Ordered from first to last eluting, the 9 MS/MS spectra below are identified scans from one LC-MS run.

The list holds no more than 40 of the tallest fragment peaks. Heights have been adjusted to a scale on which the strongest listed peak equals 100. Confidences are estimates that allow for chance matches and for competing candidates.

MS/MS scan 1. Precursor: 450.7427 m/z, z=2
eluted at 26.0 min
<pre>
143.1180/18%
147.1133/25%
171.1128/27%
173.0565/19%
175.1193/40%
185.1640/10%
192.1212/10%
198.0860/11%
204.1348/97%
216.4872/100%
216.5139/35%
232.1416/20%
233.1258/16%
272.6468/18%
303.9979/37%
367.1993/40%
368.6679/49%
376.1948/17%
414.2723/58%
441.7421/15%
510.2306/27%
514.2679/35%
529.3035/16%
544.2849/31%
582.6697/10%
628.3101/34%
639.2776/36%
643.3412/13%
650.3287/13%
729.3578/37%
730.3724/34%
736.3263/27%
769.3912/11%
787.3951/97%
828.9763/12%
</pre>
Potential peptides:
* LGSNDPIGK, confident, 99%
Annotated peaks: 143.1180: a2 | 147.1133: y1 | 171.1128: b2 | 204.1348: y2 | 414.2723: y4 | 441.7421: prec-H2O++ | 529.3035: y5 | 643.3412: y6 | 730.3724: y7 | 769.3912: y8-H2O | 787.3951: y8
Likely interfering peptide: GDTNFYGK, charge 2, m/z 451.21; its peaks: 173.0565: b2 | 367.1993: y3 | 514.2679: y4 | 628.3101: y5 | 729.3578: y6

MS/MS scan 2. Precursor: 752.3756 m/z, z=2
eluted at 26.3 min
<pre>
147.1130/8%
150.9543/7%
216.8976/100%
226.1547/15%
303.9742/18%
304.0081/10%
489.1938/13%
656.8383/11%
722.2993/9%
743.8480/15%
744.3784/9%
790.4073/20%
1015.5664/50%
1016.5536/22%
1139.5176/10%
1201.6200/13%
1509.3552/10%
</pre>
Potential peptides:
* SSQGEPKPEAQFAK, probable, 90%
Annotated peaks: 147.1130: y1 | 226.1547: internal-PK | 489.1938: b5 | 656.8383: y12-NH3++ | 790.4073: y7 | 1015.5664: y9 | 1139.5176: b11 | 1201.6200: y11

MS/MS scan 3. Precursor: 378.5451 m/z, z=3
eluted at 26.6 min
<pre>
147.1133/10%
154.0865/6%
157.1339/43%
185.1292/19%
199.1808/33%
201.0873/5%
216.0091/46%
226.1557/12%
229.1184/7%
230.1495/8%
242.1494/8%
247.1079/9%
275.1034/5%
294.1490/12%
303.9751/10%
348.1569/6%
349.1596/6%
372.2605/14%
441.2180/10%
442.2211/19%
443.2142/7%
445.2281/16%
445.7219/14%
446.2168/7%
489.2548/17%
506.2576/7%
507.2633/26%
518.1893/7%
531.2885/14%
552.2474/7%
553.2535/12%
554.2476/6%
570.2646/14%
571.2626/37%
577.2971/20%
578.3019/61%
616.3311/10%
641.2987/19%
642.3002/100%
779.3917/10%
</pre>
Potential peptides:
* LIQYDEPKK, confident, 98%
Annotated peaks: 147.1133: y1 | 199.1808: a2 | 242.1494: y4-H2O++ | 372.2605: y3 | 445.2281: y7-H2O++ | 445.7219: y7-NH3++ | 616.3311: y5 | 779.3917: y6

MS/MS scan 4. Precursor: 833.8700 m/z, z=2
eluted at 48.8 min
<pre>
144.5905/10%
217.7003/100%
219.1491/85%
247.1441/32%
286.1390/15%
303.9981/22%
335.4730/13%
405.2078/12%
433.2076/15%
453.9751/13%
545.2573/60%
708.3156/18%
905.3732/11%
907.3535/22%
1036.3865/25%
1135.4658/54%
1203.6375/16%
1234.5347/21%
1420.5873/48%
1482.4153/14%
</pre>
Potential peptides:
* FVGEVVEDEEEEEK, probable, 90%
Annotated peaks: 219.1491: a2 | 247.1441: b2 | 286.1390: internal-VGE | 433.2076: b4 | 907.3535: y7 | 1036.3865: y8 | 1135.4658: y9 | 1234.5347: y10 | 1420.5873: y12

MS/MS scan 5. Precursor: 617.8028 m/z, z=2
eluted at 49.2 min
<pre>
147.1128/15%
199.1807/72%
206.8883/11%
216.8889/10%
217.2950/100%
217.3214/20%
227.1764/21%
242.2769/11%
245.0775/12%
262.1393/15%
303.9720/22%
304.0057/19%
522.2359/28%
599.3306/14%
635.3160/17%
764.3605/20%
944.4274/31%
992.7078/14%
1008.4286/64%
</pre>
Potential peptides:
* LLDEEIEM(ox)AR, probable, 90%
Annotated peaks: 199.1807: a2 | 227.1764: b2 | 245.0775: internal-DE | 522.2359: y4 | 635.3160: y5 | 764.3605: y6 | 944.4274: y8-CH4SO | 1008.4286: y8

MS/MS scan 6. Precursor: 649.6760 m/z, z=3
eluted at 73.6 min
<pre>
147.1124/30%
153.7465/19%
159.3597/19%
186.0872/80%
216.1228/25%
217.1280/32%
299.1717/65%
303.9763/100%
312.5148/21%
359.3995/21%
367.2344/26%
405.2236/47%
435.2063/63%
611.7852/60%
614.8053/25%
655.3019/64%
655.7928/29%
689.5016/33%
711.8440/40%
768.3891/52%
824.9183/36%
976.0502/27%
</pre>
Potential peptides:
* ANLLLLSPEHEGQC(cam)PLR, probable, 90%
Annotated peaks: 186.0872: b2 | 299.1717: b3 | 611.7852: y10++ | 655.3019: y11++ | 711.8440: y12++ | 768.3891: y13++

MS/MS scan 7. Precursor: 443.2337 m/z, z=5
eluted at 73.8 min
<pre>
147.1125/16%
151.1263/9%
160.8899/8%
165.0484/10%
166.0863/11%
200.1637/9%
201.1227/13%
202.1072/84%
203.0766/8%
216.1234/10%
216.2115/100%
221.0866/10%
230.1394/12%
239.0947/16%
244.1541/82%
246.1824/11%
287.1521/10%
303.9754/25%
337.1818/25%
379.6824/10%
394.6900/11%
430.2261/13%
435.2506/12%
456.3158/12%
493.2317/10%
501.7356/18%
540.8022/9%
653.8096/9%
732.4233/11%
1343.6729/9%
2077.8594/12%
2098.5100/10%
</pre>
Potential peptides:
* ISHEHSPVDLEVHFEPLVK, probable, 90%
Annotated peaks: 147.1125: y1 | 201.1227: b2 | 246.1824: y2 | 394.6900: b7++ | 435.2506: y7++ | 456.3158: y4 | 501.7356: b9++ | 732.4233: y6 | 1343.6729: b12

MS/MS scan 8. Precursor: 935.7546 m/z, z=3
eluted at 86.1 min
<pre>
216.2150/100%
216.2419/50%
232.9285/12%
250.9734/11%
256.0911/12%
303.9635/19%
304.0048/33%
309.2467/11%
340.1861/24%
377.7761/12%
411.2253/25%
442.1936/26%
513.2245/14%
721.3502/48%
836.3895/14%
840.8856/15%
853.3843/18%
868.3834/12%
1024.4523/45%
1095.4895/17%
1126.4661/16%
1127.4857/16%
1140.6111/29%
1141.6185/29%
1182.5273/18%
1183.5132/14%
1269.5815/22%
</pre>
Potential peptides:
* DSAPAASDPWGAPLEASSATSDPFGDASK, probable, 90%
Annotated peaks: 256.0911: b3-H2O | 340.1861: internal-PLE | 411.2253: internal-APLE | 442.1936: b5 | 513.2245: b6 | 721.3502: y7 | 836.3895: y8 | 1024.4523: y10 | 1095.4895: y11 | 1126.4661: b12 | 1182.5273: y12 | 1269.5815: y13

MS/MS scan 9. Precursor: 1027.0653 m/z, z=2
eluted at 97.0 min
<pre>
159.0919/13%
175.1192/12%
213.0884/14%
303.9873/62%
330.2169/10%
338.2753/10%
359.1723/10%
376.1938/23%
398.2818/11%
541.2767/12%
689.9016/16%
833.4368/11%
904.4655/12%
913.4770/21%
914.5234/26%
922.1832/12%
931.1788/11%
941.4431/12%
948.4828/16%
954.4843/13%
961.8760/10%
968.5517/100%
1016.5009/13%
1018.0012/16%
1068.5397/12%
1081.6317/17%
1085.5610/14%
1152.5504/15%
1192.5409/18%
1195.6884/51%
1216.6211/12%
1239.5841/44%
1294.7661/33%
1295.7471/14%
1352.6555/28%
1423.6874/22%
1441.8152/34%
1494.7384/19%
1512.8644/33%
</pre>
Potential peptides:
* LNQNAAFVNIPIGLEGNLR, probable, 90%
Annotated peaks: 175.1192: y1 | 541.2767: b5 | 954.4843: b9-H2O | 968.5517: y9 | 1068.5397: b10-NH3 | 1081.6317: y10 | 1085.5610: b10 | 1195.6884: y11 | 1294.7661: y12 | 1441.8152: y13 | 1512.8644: y14

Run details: The sample derives from Danio rerio. Sample conditions: material: photoreceptor outer segments (retina); genotype: bbs1 knockout; time: adult, 5 months; extract: sucrose gradient enriched outer segments. The proteins had been digested by trypsin. Measured on Q Exactive HF (HCD).